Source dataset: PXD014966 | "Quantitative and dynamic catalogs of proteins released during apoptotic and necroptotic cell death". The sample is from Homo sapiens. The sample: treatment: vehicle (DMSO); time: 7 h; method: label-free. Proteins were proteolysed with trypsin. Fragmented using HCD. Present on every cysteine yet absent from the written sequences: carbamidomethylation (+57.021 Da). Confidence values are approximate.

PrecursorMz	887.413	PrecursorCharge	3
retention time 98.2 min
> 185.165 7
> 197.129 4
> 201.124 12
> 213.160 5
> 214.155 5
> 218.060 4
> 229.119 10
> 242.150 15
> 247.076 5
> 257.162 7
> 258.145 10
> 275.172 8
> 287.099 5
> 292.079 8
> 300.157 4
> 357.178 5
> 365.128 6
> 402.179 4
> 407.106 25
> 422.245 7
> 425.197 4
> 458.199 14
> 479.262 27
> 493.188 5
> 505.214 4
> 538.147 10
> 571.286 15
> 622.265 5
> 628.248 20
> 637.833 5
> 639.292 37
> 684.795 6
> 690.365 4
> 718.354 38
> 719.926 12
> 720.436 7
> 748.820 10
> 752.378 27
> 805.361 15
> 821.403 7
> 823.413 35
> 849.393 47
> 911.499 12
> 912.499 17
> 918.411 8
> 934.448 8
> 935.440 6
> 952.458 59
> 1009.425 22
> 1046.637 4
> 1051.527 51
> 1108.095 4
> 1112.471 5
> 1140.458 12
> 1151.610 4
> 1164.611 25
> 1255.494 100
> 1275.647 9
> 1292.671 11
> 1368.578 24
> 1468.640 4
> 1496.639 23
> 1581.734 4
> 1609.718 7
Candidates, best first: {"RGEDLFMCMDIQLVEALCGFQK": 0.99}
Bonds covered: 17 of 21; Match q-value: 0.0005; Protein match: DnaJ homolog subfamily A member 1 (DNAJA1, P31689); Organism: Homo sapiens; Residues whose order the peaks leave open: R1-D4, Q21-K22
Marked peaks:
y2 275.172
y3 422.245
y4 479.262
y5 639.292
y6 752.378
y7 823.413
y8 952.458
y9 1051.527
y10 1164.611
y11 1292.671
b4 458.199
b5 571.286
b6 718.354
b7 849.393
b7 2+ 425.197
b8 1009.425
b8 2+ 505.214
b9 1140.458
b10 1255.494
b10 2+ 628.248
b11 1368.578
b11 2+ 684.795
b12 1496.639
b12 2+ 748.820
b13 1609.718
b13 2+ 805.361
y2-H2O 257.162
y2-NH3 258.145
y5-NH3 622.265
y8-H2O 934.448
y8-NH3 935.440
y11-NH3 1275.647
y11-H2O 2+ 637.833
a7 821.403
a9 1112.471
a12 1468.640
a13 1581.734
int. LV-CO 185.165
int. DL-CO 201.124
int. LV 213.160
int. IQ-CO 214.155
int. CG 218.060
int. DL 229.119
int. IQ 242.150
int. MD 247.076
int. MC 292.079
int. VEA 300.157
int. DIQ 357.178
int. CGF 365.128
int. ALCG 402.179
int. CMD 407.106
int. CGFQ 493.188
int. MCMD 538.147